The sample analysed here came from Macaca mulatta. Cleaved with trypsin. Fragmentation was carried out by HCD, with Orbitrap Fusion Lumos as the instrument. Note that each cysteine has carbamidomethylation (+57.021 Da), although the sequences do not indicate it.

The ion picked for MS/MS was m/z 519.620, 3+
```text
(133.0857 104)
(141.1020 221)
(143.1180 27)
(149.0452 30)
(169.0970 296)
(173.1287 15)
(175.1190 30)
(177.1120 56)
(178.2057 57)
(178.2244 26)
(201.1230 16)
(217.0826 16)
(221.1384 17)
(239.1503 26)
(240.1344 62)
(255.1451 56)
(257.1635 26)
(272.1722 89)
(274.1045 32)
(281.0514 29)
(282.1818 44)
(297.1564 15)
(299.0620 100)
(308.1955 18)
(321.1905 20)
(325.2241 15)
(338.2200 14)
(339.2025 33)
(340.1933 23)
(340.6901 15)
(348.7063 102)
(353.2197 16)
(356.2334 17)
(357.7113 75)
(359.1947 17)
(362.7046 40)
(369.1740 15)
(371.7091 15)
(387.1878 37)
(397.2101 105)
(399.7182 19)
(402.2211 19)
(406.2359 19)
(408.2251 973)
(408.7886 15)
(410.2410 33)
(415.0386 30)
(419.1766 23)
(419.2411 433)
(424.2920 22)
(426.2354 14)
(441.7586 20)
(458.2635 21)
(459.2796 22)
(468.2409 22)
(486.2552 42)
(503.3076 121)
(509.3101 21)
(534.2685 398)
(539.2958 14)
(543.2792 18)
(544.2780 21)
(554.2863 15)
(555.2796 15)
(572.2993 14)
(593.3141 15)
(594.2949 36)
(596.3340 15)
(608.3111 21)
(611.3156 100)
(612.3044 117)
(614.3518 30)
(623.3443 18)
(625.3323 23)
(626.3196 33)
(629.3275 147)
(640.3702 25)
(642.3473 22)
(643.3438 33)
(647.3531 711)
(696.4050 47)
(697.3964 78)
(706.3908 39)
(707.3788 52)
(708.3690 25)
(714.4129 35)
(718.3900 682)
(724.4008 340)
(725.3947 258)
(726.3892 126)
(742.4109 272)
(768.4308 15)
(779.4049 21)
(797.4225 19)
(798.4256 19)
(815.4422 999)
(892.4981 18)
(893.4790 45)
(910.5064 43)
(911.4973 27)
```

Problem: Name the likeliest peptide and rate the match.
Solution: QKVSEGLPALDFPR - 0.99

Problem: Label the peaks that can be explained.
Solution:
141.1020: int(PA-CO)
169.0970: int(PA)
175.1190: y1
217.0826: int(SE)
239.1503: b2-H2O
240.1344: b2-NH3
255.1451: y2-NH3
257.1635: b2
272.1722: y2
274.1045: int(SEG)
282.1818: int(LPA)
338.2200: b3-H2O
339.2025: b3-NH3
356.2334: b3
362.7046: b7-H2O^2
371.7091: b7^2
387.1878: int(SEGL)
397.2101: int(EGLP)
408.2251: y7^2
419.2411: y3
426.2354: b4-NH3
534.2685: y4
544.2780: int(PALDF)
555.2796: b5-NH3
572.2993: b5
611.3156: b6-H2O
612.3044: b6-NH3
629.3275: b6
643.3438: b12^2
647.3531: y5
706.3908: y13-NH3^2
714.4129: a7
718.3900: y6
724.4008: b7-H2O
742.4109: b7
815.4422: y7
892.4981: b9-H2O
893.4790: b9-NH3
910.5064: b9
911.4973: y8-NH3